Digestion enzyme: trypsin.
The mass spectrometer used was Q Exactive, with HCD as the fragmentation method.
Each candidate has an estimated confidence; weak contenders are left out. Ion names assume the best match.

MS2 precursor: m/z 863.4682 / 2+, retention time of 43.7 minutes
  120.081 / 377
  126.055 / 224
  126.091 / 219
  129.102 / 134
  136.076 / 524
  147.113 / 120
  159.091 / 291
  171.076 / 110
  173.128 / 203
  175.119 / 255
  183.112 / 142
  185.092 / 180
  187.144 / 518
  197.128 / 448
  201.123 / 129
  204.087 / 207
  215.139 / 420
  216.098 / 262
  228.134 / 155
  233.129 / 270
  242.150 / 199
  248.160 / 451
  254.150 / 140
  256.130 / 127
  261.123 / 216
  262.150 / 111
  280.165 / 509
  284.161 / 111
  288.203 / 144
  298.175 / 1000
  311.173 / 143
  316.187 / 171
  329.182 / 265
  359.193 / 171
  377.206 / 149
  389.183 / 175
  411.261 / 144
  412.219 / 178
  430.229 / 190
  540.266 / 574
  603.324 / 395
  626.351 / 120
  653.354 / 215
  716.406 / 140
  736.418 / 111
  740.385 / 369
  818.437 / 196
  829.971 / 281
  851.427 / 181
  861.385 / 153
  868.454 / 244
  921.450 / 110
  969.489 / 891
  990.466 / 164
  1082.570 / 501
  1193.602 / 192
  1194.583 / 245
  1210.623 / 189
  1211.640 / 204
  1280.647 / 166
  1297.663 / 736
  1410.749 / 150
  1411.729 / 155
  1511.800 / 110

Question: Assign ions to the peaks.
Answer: b3-H2O (298.18), y8 (969.49), y11 (1297.66), y4 (540.27), imm(Y) (136.08), a2 (187.14), y9 (1082.57), y2 (248.16), b2-H2O (197.13), b2 (215.14), y6 (740.39), int(LSQ) (329.18), int(SQ) (216.10), y7 (868.45), y5 (653.35), int(LS-CO) (173.13), int(QI) (242.15), y10-NH3 (1193.60), int(TLSQ) (430.23), y10 (1210.62), y7-NH3 (851.43), y3-H2O (359.19), b3 (316.19), y11-NH3 (1280.65), y12 (1410.75), y3 (377.21), b4-H2O (411.26), int(LSQ-H2O) (311.17), int(LS-H2O) (183.11), y1-H2O (129.10), int(LS) (201.12), y1 (147.11), b6-H2O (626.35), y13 (1511.80)

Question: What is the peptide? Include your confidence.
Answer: LTTLSQITQSLYETK
How sure: 99%